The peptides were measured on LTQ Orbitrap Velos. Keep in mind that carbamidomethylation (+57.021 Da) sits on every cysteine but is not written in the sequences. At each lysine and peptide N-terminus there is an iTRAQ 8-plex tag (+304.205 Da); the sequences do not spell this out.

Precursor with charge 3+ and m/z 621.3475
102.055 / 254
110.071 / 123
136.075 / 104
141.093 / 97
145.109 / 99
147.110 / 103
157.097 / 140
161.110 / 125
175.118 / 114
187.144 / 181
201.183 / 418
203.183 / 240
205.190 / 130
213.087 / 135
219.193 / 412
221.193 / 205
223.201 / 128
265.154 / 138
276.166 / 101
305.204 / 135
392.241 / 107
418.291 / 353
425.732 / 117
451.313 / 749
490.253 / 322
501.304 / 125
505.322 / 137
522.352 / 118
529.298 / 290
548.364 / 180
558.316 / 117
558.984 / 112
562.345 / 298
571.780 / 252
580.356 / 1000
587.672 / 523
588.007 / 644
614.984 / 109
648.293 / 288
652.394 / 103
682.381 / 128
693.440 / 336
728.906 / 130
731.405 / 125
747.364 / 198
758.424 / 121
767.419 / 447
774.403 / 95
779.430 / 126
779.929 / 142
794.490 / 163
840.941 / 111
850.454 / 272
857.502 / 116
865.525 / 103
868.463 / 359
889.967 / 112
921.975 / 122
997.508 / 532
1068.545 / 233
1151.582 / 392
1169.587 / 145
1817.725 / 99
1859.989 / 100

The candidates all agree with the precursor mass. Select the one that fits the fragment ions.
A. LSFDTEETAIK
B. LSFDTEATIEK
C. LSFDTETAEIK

Answer: B
A count of matched b and y ions gives 8 for A, 13 for B and 10 for C.

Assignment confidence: high, 99%
Explained peaks: 102.055 (imm. E) | 418.291 (b1) | 451.313 (y1) | 505.322 (b2) | 562.345 (y2-H2O) | 580.356 (y2) | 652.394 (b3) | 693.440 (y3) | 767.419 (b4) | 794.490 (y4) | 850.454 (b5-H2O) | 865.525 (y5) | 868.463 (b5) | 997.508 (b6) | 1068.545 (b7) | 1151.582 (b8-H2O) | 1169.587 (b8)